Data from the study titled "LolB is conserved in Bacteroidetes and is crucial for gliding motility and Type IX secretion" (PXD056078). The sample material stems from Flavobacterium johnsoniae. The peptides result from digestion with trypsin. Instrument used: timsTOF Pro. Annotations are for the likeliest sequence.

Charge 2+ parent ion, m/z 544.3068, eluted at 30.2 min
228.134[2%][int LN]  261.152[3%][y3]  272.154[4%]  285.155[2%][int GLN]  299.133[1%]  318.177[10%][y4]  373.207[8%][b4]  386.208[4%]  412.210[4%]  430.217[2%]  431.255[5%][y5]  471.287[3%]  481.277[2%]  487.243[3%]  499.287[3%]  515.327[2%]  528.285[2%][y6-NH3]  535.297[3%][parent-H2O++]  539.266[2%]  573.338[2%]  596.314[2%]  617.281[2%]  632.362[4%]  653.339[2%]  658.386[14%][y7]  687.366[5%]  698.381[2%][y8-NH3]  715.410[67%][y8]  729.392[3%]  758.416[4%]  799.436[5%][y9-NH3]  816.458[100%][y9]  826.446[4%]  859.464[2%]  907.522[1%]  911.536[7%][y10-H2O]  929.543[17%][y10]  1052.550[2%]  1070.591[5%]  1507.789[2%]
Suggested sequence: SAITGLNIGGGK - 0.99
Modified residues: none; Chemical formula: C46H82N14O16; Bond coverage: 7 of 11; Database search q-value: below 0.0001; Observed mass: 1086.599 Da